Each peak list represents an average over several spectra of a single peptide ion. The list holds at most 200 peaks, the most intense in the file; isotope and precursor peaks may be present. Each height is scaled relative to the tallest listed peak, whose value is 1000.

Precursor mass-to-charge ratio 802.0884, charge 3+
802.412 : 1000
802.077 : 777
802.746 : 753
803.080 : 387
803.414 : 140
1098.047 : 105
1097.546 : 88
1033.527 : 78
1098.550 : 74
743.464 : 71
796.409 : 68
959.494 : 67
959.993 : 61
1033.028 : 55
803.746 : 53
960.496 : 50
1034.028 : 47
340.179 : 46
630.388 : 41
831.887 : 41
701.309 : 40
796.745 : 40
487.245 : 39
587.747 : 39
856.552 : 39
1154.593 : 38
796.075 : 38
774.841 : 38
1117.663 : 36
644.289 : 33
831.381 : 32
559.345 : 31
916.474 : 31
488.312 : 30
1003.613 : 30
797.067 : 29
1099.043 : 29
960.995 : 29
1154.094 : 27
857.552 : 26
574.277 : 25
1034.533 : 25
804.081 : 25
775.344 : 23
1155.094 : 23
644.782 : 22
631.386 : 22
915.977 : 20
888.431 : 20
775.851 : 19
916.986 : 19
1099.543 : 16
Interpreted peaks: 488.31: y4, 559.35: y5, 630.39: y6, 743.46: y7, 856.55: y8, 1003.61: y9, 1117.66: y10, 915.98: y17++, 959.49: y18++, 1033.03: y19++, 1097.55: y20++, 1154.09: y21++, 340.18: b3, 487.25: b4, 574.28: b5, 587.75: b11++, 644.29: b12++, 701.31: b13++, 774.84: b14++, 831.38: b15++, 796.08: precursor-H2O+++, 796.41: precursor-NH3+++, 802.08: precursor+++, 631.39: y6 isotope, 644.78: b12++ isotope, 775.34: b14++ isotope, 775.85: b14++ 2nd isotope, 796.75: precursor-NH3+++ isotope, 797.07: precursor-NH3+++ 2nd isotope, 802.41: precursor+++ isotope, 802.75: precursor+++ 2nd isotope, 803.08: precursor+++ 3rd isotope, 831.89: b15++ isotope, 857.55: y8 isotope, 916.47: y17++ isotope, 916.99: y17++ 2nd isotope, 959.99: y18++ isotope, 960.50: y18++ 2nd isotope, 961.00: y18++ 3rd isotope, 1033.53: y19++ isotope, 1034.03: y19++ 2nd isotope, 1034.53: y19++ 3rd isotope, 1098.05: y20++ isotope, 1098.55: y20++ 2nd isotope, 1099.04: y20++ 3rd isotope, 1154.59: y21++ isotope, 1155.09: y21++ 2nd isotope
Rank 1: PLEFSSSDSSHLNFLLAASILR
Probability correct: 99%
Molecular formula: C108H170N28O34 | Matched intensity: 95% | Stretches of unproven order: S6-H11, S19-R22

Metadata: Taxonomy: Zea mays. Acquired with CID fragmentation.